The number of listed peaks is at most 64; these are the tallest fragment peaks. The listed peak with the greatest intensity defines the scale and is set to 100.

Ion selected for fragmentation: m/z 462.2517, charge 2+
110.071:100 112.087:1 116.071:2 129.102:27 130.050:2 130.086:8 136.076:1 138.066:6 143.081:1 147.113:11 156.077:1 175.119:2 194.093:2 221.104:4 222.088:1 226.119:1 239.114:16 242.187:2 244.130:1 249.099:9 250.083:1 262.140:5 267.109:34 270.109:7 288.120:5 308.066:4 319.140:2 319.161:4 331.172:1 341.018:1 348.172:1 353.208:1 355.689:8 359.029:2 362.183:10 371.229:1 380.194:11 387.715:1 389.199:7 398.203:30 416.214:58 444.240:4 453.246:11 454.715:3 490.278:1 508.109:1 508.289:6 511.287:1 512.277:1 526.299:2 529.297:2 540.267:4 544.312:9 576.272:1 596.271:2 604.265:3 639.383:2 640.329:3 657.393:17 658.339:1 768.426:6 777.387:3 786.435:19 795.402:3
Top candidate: HELKPGDK, probability 99%
Calculated mass: 922.4872 Da; Error: +1.7 ppm; Explained intensity: 83%; Cleavages seen: 7 of 7; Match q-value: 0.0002; Measured neutral mass: 922.489 Da; Peptide ends: one end was not made by the enzyme
Identified fragments:
110.071 immonium H
129.102 y1-18
130.086 y1-17
147.113 y1
239.114 a2
242.187 int LK
244.130 y2-18
249.099 b2-18
262.140 y2
267.109 b2
270.109 int PGD
319.161 y3
362.183 b3-18
371.229 int ELK
380.194 b3
389.199 b7^2
398.203 y4-18
416.214 y4
453.246 parent-18^2
490.278 b4-18
508.289 b4
526.299 y5-18
544.312 y5
639.383 y6-18
657.393 y6
768.426 y7-18
777.387 b7
786.435 y7

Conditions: Proteins were digested with trypsin. MS/MS on Orbitrap Exploris 480, fragmentation by HCD.